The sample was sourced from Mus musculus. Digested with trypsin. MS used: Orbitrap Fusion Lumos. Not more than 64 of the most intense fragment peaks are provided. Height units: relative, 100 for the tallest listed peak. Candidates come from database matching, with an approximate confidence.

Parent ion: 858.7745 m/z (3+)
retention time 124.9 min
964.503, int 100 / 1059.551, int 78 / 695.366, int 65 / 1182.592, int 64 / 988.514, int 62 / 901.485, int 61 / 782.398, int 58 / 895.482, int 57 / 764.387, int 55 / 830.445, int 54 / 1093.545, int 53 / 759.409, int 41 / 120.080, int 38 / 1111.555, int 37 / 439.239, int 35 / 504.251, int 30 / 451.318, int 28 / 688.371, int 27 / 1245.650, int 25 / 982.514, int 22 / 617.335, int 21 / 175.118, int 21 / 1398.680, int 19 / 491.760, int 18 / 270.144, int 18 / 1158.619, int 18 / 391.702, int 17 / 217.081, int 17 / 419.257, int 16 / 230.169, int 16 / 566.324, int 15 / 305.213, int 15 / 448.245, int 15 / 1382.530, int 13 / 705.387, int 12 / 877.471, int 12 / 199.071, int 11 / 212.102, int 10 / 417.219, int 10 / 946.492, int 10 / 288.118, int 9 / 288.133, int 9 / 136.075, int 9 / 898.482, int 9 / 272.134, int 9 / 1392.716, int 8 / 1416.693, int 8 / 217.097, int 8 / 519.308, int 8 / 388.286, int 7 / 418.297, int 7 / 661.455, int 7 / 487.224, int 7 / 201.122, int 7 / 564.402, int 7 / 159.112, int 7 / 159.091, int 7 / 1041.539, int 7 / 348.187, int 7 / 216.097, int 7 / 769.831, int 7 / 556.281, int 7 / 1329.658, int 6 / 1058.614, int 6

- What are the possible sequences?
    [TMTpro]-NFESLSEAFSVASAAAALSQNR (prob. 99%)

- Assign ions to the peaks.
  120.080	immonium F
175.118	y1
199.071	internal ES-H2O
201.122	internal SL
216.097	internal SQ
217.081	internal ES
272.134	y2-NH3
288.118	internal SEA
305.213	tag ion
417.219	y3
419.257	b1
487.224	y4-NH3
504.251	y4
566.324	b2
617.335	y5
688.371	y6
695.366	b3
759.409	y7
764.387	b4-H2O
782.398	b4
830.445	y8
877.471	b5-H2O
895.482	b5
901.485	y9
964.503	b6-H2O
982.514	b6
988.514	y10
1041.539	y11-H2O
1059.551	y11
1093.545	b7-H2O
1111.555	b7
1158.619	y12
1182.592	b8
1245.650	y13
1329.658	b9
1392.716	y14
1398.680	b10-H2O
1416.693	b10

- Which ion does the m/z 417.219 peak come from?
  At m/z 417.219: y3, corresponding to the last 3 residues (QNR), charge 1+.